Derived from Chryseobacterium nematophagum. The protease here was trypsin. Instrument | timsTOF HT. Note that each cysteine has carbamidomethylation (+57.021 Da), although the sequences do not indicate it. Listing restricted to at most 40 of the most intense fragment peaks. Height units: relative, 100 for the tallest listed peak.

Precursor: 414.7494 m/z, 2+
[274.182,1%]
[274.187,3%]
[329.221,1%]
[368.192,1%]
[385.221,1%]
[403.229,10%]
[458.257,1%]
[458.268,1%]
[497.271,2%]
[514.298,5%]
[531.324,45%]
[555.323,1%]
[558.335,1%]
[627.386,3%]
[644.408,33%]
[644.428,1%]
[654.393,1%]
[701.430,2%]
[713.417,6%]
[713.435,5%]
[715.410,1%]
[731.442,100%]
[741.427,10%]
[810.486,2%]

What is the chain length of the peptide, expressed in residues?
7 residues in total.

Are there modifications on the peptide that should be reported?
None to report.

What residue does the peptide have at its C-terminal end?
Arginine, R.

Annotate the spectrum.
274.187 [y2]; 403.229 [y3]; 531.324 [y4]; 644.408 [y5]; 731.442 [y6]; 385.221 [y3-H2O]; 514.298 [y4-NH3]; 627.386 [y5-NH3]; 713.435 [y6-H2O]; 329.221 [int. SIK]; 458.257 [int. SIKE]

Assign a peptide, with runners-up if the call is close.
PSIKEVR (confidence 99%)

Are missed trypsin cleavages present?
Total missed: 1 (after K4).

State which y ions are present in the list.
y2, y3, y4, y5 and y6.

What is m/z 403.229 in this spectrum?
mz=403.229; ion=y3; description=the last 3 residues (EVR), charge 1+